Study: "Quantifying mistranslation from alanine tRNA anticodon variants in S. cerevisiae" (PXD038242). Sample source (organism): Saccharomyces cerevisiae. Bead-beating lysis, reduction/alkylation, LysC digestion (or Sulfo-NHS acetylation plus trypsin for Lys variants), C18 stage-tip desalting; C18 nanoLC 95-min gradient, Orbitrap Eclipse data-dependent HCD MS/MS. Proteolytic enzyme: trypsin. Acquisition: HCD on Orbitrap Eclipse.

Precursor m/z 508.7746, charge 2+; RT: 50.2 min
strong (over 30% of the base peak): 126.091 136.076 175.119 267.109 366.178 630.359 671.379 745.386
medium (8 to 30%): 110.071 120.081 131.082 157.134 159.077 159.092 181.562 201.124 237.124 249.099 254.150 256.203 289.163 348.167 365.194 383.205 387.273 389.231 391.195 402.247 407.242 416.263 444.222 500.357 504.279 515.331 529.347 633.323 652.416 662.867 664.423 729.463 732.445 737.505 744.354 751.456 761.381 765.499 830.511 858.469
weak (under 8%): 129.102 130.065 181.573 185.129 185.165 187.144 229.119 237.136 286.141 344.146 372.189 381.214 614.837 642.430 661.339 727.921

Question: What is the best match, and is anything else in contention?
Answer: GTIDDLLNR [99%]

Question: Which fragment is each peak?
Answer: a2 = 131.082 | b2 = 159.077 | y1 = 175.119 | b3-18 = 254.150 | y2 = 289.163 | internal IDD = 344.146 | y3 = 402.247 | y4 = 515.331 | y5 = 630.359 | y6 = 745.386 | y7 = 858.469
Probable second peptide in the scan: ALLRPTLQELSER, charge 3, m/z 509.30; its peaks: b2 = 185.129 | y3 = 391.195 | y4 = 504.279 | y5 = 633.323 | b6 = 652.416 | y6 = 761.381 | b7 = 765.499